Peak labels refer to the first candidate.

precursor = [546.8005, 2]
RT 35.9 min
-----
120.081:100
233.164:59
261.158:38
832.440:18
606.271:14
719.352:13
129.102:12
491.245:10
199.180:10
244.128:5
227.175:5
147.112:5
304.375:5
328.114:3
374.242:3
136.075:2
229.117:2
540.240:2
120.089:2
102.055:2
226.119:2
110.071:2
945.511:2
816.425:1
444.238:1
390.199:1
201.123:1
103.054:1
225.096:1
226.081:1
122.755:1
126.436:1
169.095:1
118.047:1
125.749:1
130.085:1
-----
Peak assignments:
147.112	y1 +K
390.199	y3 +EN
491.245	y4 +T
606.271	y5 +D
719.352	y6 +I
945.511	y8 +LL
261.158	b2 +FL
374.242	b3 +L
832.440	b7
129.102	y1-H2O
130.085	y1-NH3
244.128	y2-NH3
233.164	a2
199.180	int LL-CO
201.123	int ID-CO
227.175	int LL
229.117	int ID
102.055	imm(E)
120.081	imm(F)
Suggested sequence: FLLIDTENK
Est. probability: 99%
Calculated mass: 1091.5863 Da | Matched intensity: 91% | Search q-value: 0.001 | Order not shown by the fragments: none

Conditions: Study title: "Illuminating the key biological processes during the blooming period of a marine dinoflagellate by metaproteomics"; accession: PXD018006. Biological source: Prorocentrum donghaiense. Recorded for this sample: material: cells (field phytoplankton); setting: coastal sea, dinoflagellate bloom area; extract: tryptic peptides, high-pH reversed-phase fraction. The protein sample was treated with trypsin for digestion. Instrument: Q Exactive HF (fragmentation by HCD).